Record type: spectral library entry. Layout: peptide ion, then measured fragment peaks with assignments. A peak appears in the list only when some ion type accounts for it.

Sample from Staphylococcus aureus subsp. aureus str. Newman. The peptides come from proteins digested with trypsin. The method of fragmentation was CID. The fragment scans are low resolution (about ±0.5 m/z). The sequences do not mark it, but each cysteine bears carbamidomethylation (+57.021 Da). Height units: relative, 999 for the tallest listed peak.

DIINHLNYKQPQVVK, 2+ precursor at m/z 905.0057
565.36 171 a5
570.43 789 y5
571.32 213 y5 iso1
593.25 395 b5
677.56 569 y11²⁺
680.56 385 y6-H2O
698.51 286 y6
706.49 672 b6
707.50 274 b6 iso1
732.96 301 b12²⁺
734.55 587 y12²⁺
791.11 774 y13²⁺
820.53 714 b7
826.57 428 y7
827.70 211 y7 iso1
847.70 664 y14²⁺
896.27 488 p-H2O²⁺
966.51 211 b8-NH3
983.53 656 b8
984.60 332 b8 iso1
989.60 210 y8
1086.68 166 y9-NH3
1103.66 999 y9
1104.68 368 y9 iso1
1111.66 429 b9
1112.75 241 b9 iso1
1216.75 795 y10
1217.77 325 y10 iso1
1221.72 745 b10-H2O
1222.72 538 b10-H2O iso1
1239.80 370 b10
1240.77 203 b10 iso1
Match confidence: confident, 99%

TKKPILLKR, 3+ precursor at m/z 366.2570
175.09 44 y1
230.24 80 b2
265.27 74 y4²⁺
284.73 34 b5²⁺
303.20 108 y2
332.58 154 b6-H2O²⁺ or y8³⁺
341.36 81 b6²⁺ or b3-NH3
370.41 55 y6²⁺
416.36 228 y3
417.28 33 y3 iso1
434.46 999 y7²⁺
498.43 106 y8²⁺
529.44 156 y4
530.51 37 y4 iso1
568.50 22 b5
642.52 25 y5
739.58 72 y6
740.58 31 y6 iso1
Match confidence: confident, 99%